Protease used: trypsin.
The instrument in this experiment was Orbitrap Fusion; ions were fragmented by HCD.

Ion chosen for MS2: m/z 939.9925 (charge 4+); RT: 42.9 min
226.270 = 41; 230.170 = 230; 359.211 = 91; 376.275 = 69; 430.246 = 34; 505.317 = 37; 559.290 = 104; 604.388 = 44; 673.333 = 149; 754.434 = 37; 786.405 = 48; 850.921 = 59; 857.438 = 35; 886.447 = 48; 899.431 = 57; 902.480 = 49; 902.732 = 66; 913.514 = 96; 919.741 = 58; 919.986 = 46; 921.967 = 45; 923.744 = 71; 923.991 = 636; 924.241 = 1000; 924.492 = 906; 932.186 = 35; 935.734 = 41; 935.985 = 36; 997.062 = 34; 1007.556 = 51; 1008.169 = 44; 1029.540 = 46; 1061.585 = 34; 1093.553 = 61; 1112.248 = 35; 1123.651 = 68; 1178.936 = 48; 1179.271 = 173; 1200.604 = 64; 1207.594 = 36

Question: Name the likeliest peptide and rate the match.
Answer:
#1 [TMT6plex]-EAENPEGEEK[TMT6plex]EAATLEVERPLPM[Oxidation]EVEK[TMT6plex]: firm

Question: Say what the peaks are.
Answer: cleaved tag at 230.170 | b1 at 359.211 | y1 at 376.275 | b2 at 430.246 | y2 at 505.317 | b3 at 559.290 | y3 at 604.388 | b4 at 673.333 | b10 2+ at 786.405 | b11 2+ at 850.921 | b19 3+ at 857.438 | b12 2+ at 886.447 | b6 at 899.431 | y6-CH4SO at 913.514 | b13 2+ at 921.967 | parent-CH4SO 4+ at 923.991 | parent-CH4SO 4+ iso1 at 924.241 | parent-CH4SO 4+ iso2 at 924.492 | parent-NH3 4+ at 935.734 | parent-NH3 4+ iso1 at 935.985 | b16 2+ at 1093.553 | y8-CH4SO at 1123.651 | b18 2+ at 1207.594

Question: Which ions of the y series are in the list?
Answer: y1, y2 and y3.

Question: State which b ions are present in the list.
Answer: b1, b2, b3, b4, b6, b10, b11, b12, b13, b16, b18 and b19.

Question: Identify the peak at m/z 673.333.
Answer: The annotation at m/z 673.333 is b4, which stands for the first 4 residues (EAEN), charge 1+.